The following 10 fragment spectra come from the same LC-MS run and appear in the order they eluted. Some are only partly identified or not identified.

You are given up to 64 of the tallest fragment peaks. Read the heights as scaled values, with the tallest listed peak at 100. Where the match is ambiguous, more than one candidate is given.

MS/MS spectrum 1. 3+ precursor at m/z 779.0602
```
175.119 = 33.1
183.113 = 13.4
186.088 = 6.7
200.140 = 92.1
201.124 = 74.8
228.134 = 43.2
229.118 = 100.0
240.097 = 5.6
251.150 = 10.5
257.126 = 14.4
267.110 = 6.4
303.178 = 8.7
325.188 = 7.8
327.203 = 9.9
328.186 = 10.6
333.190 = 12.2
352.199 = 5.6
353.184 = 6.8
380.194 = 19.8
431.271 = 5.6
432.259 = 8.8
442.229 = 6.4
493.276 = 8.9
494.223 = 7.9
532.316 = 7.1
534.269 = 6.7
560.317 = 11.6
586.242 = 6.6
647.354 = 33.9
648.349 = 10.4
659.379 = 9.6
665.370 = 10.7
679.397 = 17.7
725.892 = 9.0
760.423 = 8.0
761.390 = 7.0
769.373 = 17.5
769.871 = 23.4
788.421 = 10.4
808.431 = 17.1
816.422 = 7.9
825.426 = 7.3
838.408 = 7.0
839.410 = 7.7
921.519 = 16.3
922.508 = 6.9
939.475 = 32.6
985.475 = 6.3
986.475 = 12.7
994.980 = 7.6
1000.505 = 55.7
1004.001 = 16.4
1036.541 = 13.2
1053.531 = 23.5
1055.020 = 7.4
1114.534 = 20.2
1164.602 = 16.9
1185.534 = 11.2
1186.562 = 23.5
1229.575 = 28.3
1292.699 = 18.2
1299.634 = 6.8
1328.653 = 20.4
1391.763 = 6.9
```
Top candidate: VEVEGGDQEVKQDIEFTKQR with an M+1 precursor
Estimated probability: 99%
Other candidates: -
Mods: none
Explained intensity: 39%
From protein: Sporulation protein (OGH68_07775, A0ABY6I316)
Organism: Streptomyces peucetius
Stretches of unproven order: V1-E2, G5-E9
Matched peaks:
229.118 b2
201.124 a2
175.119 y1
939.475 y16++
1053.531 y18++
1292.699 y10
679.397 y5
808.431 y6
1164.602 y9
1004.001 y17++
921.519 y7
1036.541 y8
328.186 b3
303.178 y2
816.422 y13-NH3++
994.980 y17-H2O++
532.316 y4
1391.763 y11
431.271 y3

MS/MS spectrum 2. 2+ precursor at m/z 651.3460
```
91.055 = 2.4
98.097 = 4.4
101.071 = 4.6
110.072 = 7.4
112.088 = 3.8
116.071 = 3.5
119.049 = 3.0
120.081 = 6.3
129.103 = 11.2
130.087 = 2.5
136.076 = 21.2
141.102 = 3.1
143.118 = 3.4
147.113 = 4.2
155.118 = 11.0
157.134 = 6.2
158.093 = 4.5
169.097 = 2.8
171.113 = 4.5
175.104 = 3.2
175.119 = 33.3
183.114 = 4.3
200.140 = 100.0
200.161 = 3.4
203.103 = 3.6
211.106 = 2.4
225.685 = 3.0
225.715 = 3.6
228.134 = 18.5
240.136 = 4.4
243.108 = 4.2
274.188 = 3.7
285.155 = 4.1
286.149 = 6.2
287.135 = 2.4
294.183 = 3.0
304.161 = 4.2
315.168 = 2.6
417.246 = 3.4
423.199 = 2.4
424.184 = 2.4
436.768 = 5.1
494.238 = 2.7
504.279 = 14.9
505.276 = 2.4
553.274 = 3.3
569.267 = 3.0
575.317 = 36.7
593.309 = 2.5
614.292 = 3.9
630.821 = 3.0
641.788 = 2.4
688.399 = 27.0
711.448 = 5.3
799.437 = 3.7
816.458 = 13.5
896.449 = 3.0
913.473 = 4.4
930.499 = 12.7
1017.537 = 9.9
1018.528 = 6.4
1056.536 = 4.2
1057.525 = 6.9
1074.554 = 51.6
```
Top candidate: [+57.0215]-GLGSNQIASLER
Estimated probability: 65%
Other candidates: -
Matched peaks:
200.140 a2
1074.554 y10
575.317 y5
175.119 y1
688.399 y6
228.134 b2
504.279 y4
816.458 y7
930.499 y8
1017.537 y9
1057.525 y10-NH3
286.149 y2-H2O
101.071 immonium Q
158.093 y1-NH3
171.113 int. LG
913.473 y8-NH3
304.161 y2
243.108 int. NQ
1056.536 y10-H2O
285.155 b3
614.292 b6
112.088 immonium R-NH3
799.437 y7-NH3
417.246 y3
143.118 int. LG-CO
287.135 y2-NH3

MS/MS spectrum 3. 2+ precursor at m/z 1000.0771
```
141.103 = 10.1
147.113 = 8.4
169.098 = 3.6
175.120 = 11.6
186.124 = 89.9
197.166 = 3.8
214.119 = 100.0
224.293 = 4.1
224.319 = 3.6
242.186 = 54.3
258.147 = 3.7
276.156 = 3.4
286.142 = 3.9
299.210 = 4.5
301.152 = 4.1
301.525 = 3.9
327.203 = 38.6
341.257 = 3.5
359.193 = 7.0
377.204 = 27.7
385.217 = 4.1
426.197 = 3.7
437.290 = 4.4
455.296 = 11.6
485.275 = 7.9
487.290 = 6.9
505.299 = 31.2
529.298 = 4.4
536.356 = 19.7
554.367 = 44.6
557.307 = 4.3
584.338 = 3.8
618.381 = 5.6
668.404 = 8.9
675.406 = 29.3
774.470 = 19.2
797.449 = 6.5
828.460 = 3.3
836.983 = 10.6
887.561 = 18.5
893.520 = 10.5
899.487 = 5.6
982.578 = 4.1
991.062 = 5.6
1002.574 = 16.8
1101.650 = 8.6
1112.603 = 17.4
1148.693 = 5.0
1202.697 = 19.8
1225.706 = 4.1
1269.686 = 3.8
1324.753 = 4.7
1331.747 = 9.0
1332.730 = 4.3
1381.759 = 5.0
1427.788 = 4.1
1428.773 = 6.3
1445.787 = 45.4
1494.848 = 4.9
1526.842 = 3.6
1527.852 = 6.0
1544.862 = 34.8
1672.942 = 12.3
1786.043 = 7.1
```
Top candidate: [+57.0215]-GVLKVNETVDIVGIKTEK
Estimated probability: 70%
Other candidates: -
Matched peaks:
214.119 b2
186.124 a2
242.186 int. LK
1445.787 y13
554.367 b5
327.203 b3
1544.862 y14
505.299 y4
675.406 y6
377.204 y3
1202.697 y11
536.356 b5-H2O
774.470 y7
887.561 y8
1112.603 b10
1002.574 y9
1672.942 y15
455.296 b4
836.983 y15++
893.520 y16++
1331.747 y12
668.404 b6
1101.650 y10
147.113 y1
1786.043 y16
359.193 y3-H2O
487.290 y4-H2O
797.449 b7
1428.773 y13-NH3
1527.852 y14-NH3
991.062 precursor-H2O++
618.381 y5
1381.759 b13
1494.848 b14
1324.753 b12
299.210 a3
437.290 b4-H2O
1427.788 y13-H2O
258.147 y2-H2O
1526.842 y14-H2O
341.257 int. VLK
276.156 y2
828.460 y15-NH3++

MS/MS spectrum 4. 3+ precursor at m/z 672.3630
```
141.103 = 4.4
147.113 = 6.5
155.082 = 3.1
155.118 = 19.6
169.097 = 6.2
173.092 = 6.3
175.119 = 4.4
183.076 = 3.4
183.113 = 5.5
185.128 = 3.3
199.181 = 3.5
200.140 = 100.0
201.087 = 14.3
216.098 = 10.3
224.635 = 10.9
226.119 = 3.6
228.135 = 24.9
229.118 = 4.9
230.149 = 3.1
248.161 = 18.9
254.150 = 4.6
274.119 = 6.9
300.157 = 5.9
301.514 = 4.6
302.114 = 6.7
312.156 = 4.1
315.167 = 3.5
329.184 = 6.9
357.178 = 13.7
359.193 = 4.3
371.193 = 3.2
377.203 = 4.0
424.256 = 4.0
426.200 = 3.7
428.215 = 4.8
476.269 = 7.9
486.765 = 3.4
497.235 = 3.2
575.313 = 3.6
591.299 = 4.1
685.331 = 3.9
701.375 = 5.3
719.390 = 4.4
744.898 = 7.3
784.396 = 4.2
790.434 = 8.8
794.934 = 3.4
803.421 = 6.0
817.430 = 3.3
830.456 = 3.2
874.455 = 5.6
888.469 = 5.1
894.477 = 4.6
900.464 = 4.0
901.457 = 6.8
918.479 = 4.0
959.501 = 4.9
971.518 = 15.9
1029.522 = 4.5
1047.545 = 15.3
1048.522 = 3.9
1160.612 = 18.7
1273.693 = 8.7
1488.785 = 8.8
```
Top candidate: [+57.0215]-AVEAVSGALLEQAKDVETK
Estimated probability: 70%
Other candidates: -
Matched peaks:
200.140 a2
228.135 b2
248.161 y2
1160.612 y10
1047.545 y9
201.087 int. EA
357.178 b3
216.098 int. SGA
1488.785 y14
790.434 y7
1273.693 y11
476.269 y4
744.898 y14++
329.184 a3
901.457 y8-NH3
147.113 y1
173.092 int. EA-CO
300.157 int. VEA
701.375 y13++
229.118 int. VE
428.215 b4
894.477 y17++
1029.522 y9-H2O
719.390 y6
359.193 y3-H2O
591.299 y5
900.464 y8-H2O
377.203 y3
918.479 y8
315.167 int. AKD
183.076 int. EA-H2O
185.128 int. AL
371.193 int. LEQ
230.149 y2-H2O

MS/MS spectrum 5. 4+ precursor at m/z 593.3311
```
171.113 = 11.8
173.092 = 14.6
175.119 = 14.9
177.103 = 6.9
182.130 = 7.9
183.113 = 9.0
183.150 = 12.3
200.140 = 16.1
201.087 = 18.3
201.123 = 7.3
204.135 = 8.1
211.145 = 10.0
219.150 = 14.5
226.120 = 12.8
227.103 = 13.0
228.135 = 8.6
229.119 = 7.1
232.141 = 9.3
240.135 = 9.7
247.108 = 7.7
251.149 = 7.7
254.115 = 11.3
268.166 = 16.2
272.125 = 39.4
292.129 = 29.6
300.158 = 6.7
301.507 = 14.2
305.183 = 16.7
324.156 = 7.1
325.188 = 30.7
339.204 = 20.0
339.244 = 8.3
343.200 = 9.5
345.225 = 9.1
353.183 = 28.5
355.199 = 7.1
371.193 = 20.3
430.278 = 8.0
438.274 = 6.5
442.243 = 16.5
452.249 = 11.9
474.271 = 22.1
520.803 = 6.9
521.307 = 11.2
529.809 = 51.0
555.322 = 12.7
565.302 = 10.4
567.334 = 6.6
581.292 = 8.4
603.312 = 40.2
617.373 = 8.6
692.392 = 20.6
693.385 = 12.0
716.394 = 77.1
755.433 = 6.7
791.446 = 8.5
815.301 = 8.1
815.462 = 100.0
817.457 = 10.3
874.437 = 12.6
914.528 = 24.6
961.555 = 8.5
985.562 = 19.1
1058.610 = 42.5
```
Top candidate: SGFVEKPEPLQVPGLVHLHTGK with an M+1 precursor
Estimated probability: 90%
Other candidates: -
Mods: none
Explained intensity: 35%
From protein: Phosphoribosylaminoimidazole-succinocarboxamide synthase (purC, A0ABY6I7Y2)
Organism: Streptomyces peucetius
Stretches of unproven order: S1-F3, V4-E8, P9-V12, G14-L15, G21-K22
Matched peaks:
529.809 y10++
1058.610 y10
325.188 int. QVP
292.129 b3
692.392 y6
339.204 int. PLQ
305.183 y3
442.243 y4
268.166 int. PGL
555.322 y5
874.437 b8
693.385 y19+++
452.249 int. KPEP
521.307 y10-H2O++ isotope
565.302 int. PEPLQ
617.373 int. PGLVHL
791.446 y7
961.555 y9
204.135 y2
324.156 int. PEP
355.199 int. EKP
520.803 y10-H2O++
438.274 int. PLQV

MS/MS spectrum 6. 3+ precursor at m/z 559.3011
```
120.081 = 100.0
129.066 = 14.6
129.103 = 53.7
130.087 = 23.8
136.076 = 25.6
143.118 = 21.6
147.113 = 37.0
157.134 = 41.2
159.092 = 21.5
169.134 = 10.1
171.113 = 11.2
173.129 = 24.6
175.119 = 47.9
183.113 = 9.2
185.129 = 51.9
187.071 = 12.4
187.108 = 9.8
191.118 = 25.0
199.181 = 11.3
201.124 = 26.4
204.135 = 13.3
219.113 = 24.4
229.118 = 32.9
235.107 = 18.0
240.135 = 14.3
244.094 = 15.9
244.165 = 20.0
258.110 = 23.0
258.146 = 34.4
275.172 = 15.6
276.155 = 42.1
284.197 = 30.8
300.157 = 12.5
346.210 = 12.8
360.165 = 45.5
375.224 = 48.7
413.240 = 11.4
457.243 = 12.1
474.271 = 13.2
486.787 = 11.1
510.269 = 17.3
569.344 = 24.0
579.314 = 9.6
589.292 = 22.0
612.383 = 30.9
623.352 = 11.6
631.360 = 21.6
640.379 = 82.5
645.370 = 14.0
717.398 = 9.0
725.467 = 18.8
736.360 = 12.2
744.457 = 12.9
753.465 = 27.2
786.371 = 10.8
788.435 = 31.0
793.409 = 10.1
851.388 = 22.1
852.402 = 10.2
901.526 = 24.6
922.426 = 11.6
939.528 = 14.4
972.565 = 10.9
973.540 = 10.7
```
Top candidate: VRELAALADFDQAAGK with an M+1 precursor
Estimated probability: 99%
Other candidates: -
Mods: none
Explained intensity: 44%
From protein: histidine kinase (OGH68_24765, A0ABY6IBI3)
Organism: Streptomyces peucetius
Stretches of unproven order: V1-A5
Matched peaks:
120.081 b2-NH3++
640.379 b6
129.103 y1-H2O
360.165 y7-NH3++
147.113 y1
258.146 y3-NH3
612.383 a6
753.465 b7
569.344 b5
130.087 y1-NH3
851.388 y8
589.292 y6
725.467 a7
275.172 y3
939.528 b9
204.135 y2
474.271 y5
346.210 y4
300.157 int. LAD
736.360 y7
457.243 y5-NH3
623.352 b6-NH3
922.426 y9
187.108 y2-NH3

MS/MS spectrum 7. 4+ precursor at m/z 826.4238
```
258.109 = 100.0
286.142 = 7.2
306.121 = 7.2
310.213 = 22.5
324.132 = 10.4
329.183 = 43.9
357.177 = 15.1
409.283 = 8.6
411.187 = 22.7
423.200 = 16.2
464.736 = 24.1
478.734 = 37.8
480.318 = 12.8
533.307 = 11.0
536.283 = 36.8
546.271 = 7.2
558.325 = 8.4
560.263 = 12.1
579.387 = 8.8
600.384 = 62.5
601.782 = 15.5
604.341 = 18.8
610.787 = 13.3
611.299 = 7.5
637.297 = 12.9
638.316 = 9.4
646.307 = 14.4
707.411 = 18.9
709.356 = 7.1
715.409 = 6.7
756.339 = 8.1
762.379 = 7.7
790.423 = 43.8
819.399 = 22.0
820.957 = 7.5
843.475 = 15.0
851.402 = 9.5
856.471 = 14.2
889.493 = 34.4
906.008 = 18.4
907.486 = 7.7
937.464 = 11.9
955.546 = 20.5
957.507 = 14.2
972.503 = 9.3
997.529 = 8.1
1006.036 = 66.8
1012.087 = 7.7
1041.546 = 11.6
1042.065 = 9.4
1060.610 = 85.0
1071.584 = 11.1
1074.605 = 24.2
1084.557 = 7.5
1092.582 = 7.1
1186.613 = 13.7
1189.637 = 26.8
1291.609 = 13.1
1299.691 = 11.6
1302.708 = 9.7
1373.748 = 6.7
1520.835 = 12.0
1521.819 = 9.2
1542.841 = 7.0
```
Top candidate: HADVLPEGHYTAPPTDLNALDGKVWAATVSR with an M+1 precursor
Estimated probability: 99%
Other candidates: -
Mods: none
Explained intensity: 49%
Stretches of unproven order: H1-D3, P6-E7, P14-D16, L17-N18, G22-K23, A27-R31
Matched peaks:
1006.036 y19++
790.423 y7
478.734 b9++
536.283 b5
889.493 y8
1189.637 y11
1074.605 y10
411.187 int. PPTD
310.213 int. VLP
819.399 b8
604.341 y6
423.200 b4
601.782 b11-H2O++
357.177 int. ALDG
646.307 b12++
957.507 y18++
610.787 b11++
1291.609 b12
637.297 b12-H2O++
560.263 b10++
1041.546 y20++
533.307 y5
324.132 b3
1302.708 y12
851.402 b16++
638.316 int. PPTDLN
997.529 y19-NH3++
762.379 b7
306.121 b3-H2O
286.142 int. ADV
1373.748 y13

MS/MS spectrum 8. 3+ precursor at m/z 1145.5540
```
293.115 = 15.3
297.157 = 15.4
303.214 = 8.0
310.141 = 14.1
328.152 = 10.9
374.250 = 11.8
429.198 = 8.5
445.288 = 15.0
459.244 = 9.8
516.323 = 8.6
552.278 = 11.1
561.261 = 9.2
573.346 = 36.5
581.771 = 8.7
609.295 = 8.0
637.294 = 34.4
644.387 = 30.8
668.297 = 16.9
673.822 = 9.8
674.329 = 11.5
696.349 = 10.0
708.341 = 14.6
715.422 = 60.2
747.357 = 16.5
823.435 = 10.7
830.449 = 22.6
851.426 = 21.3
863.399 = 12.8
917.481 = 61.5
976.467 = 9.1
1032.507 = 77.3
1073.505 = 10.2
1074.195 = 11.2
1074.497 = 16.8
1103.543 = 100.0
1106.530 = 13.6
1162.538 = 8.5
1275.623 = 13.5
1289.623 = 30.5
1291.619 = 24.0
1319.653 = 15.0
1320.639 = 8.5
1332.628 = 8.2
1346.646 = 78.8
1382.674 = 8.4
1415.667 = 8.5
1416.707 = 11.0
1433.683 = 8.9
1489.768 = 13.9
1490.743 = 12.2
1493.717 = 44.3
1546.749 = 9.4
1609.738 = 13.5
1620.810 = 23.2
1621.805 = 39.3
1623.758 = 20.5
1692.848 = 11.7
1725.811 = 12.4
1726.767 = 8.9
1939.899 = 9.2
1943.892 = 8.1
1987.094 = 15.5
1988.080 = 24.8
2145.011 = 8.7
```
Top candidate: TLPTETAHPELEGLGTYEFGWADSDAAGAAAKR with an M+2 precursor
Estimated probability: 99%
Other candidates: -
Mods: none
Explained intensity: 68%
Stretches of unproven order: T1-L2, P3-H8, P9-E12, G13-L14, G15-E18, K32-R33
Matched peaks:
1103.543 y12
1346.646 y14
1032.507 y11
917.481 y10
715.422 y8
1493.717 y15
573.346 y6
637.294 int. PTETAH
644.387 y7
1289.623 y13
1291.619 y25++
830.449 y9
851.426 b8
747.357 y15++
293.115 int. YE
445.288 y4
1319.653 b12
310.141 int. PTE-H2O
1489.768 b14
1609.738 y31++
374.250 y3
674.329 y14++ isotope
552.278 y12++
328.152 int. PTE
823.435 a8
1073.505 y31+++
696.349 b7-H2O
673.822 y14++
459.244 y10++
516.323 y5
429.198 int. PTET
1943.892 y19
303.214 y2

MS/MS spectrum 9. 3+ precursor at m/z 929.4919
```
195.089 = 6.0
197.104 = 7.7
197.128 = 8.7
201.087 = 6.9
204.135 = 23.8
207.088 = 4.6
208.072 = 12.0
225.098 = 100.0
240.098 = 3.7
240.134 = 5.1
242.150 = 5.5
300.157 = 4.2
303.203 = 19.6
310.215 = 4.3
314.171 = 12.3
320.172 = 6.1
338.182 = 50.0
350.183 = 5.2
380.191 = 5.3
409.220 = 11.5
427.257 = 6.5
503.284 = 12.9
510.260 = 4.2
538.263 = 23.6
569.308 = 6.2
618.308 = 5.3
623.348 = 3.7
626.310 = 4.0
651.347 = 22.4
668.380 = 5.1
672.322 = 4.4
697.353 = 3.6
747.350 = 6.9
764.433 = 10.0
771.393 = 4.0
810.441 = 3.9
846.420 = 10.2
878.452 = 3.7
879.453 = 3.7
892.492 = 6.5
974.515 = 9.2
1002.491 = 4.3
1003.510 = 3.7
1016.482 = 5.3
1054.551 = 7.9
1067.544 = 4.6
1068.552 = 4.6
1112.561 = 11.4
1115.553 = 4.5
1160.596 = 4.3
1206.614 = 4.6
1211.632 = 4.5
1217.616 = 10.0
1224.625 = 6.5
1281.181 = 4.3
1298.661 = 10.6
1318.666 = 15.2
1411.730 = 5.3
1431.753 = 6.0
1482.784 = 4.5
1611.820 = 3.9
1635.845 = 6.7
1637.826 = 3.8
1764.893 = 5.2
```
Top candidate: SHIAEILQQEGFITGWKVEDAEVGK with an M+2 precursor
Estimated probability: 90%
Other candidates: -
Mods: none
Explained intensity: 71%
From protein: Small ribosomal subunit protein uS8 (rpsH, A0ABY6IA48)
Organism: Streptomyces peucetius
Stretches of unproven order: S1-H2, A21-E22, G24-K25
Matched peaks:
225.098 b2
338.182 b3
204.135 y2
538.263 b5
651.347 b6
303.203 y3
1318.666 y12
503.284 y5
314.171 int. IAE
409.220 b4
846.420 y8
764.433 b7
1217.616 y11
974.515 y9
197.104 a2
747.350 y7
201.087 int. AE
1635.845 y15
427.257 int. IAEI
892.492 b8
320.172 b3-H2O
1431.753 y13
242.150 int. LQ
618.308 y6
1764.893 y16
207.088 b2-H2O
1206.614 b11
1067.544 y19++
1002.491 y18-NH3++
1160.596 y10
300.157 int. AEV
623.348 a6

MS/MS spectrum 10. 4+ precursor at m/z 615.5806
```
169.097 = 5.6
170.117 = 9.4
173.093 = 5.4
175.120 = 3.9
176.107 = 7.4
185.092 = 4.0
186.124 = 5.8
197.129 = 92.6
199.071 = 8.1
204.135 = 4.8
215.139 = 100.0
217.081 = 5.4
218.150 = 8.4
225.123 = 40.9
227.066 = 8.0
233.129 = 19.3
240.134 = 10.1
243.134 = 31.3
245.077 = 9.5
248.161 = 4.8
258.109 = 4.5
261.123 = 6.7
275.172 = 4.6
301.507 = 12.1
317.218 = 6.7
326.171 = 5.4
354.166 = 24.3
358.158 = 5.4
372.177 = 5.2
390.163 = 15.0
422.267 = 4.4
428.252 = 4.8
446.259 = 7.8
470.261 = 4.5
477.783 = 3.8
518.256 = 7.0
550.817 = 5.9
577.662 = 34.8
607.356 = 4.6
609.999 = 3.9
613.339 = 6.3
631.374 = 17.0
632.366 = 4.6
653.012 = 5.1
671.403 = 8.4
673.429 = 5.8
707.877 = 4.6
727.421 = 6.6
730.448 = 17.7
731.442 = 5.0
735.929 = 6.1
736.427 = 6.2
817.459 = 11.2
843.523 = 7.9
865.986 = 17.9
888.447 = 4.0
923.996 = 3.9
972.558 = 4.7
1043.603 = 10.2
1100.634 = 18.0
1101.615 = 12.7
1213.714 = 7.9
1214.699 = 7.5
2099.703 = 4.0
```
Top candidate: EIELEDPYEKIGAELVK[+57.0215]EVAK
Estimated probability: 75%
Other candidates: -
Matched peaks:
215.139 a2
225.123 b2-H2O
577.662 y15+++
243.134 b2
354.166 b3-H2O
233.129 int. PY-CO
1100.634 y10
865.986 y15++
730.448 y6
631.374 y5
390.163 int. PYE
817.459 y14++
1043.603 y9
245.077 int. ED
671.403 y12++
218.150 y2
227.066 int. ED-H2O
1213.714 y11
843.523 y7
446.259 y4
518.256 int. PYEK
317.218 y3
261.123 int. PY
727.421 y13-NH3++
736.427 y13++ isotope
735.929 y13++
550.817 y10++
358.158 int. LED
217.081 int. ED-CO
372.177 b3
428.252 y4-H2O
972.558 y8
607.356 y11++
258.109 int. GAE
422.267 y7++
477.783 y8-H2O++

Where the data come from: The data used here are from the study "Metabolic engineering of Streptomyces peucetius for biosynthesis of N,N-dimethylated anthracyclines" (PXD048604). This one is from Streptomyces peucetius subsp. caesius. Biomass lysed in SDS buffer, chloroform-methanol precipitation, RapiGest, DTT/iodoacetamide, trypsin digestion, StageTip C18 desalting; nanoLC (HSS T3 C18) on Q Exactive HF, positive DDA, MaxQuant LFQ. Protein cleavage by trypsin. Fragmentation by HCD; spectra measured on Q Exactive HF.